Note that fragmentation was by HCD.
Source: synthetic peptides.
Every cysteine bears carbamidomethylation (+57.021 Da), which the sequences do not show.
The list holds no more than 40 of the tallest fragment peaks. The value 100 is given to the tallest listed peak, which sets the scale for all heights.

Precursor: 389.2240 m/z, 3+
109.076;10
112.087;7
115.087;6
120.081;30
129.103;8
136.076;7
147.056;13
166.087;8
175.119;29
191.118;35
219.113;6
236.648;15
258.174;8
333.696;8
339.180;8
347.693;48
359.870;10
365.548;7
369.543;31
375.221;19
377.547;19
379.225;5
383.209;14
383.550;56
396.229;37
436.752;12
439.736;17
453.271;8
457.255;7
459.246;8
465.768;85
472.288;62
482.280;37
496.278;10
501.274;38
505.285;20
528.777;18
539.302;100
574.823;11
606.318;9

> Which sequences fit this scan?
AFRYRPSIR (confidence 95%)

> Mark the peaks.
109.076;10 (unassigned)
112.087;7 (R-17 immonium)
115.087;6 (unassigned)
120.081;30 (F immonium)
129.103;8 (unassigned)
136.076;7 (Y immonium)
147.056;13 (unassigned)
166.087;8 (unassigned)
175.119;29 (y1)
191.118;35 (a2)
219.113;6 (b2)
236.648;15 (y4^2)
258.174;8 (unassigned)
333.696;8 (unassigned)
339.180;8 (b5-17^2)
347.693;48 (b5^2)
359.870;10 (unassigned)
365.548;7 (y8^3)
369.543;31 (unassigned)
375.221;19 (unassigned)
377.547;19 (unassigned)
379.225;5 (unassigned)
383.209;14 (unassigned)
383.550;56 (precursor-17^3)
396.229;37 (y6^2)
436.752;12 (unassigned)
439.736;17 (b7^2)
453.271;8 (unassigned)
457.255;7 (unassigned)
459.246;8 (unassigned)
465.768;85 (y7-17^2)
472.288;62 (y4)
482.280;37 (unassigned)
496.278;10 (b8^2)
501.274;38 (unassigned)
505.285;20 (unassigned)
528.777;18 (unassigned)
539.302;100 (y8-17^2)
574.823;11 (unassigned)
606.318;9 (unassigned)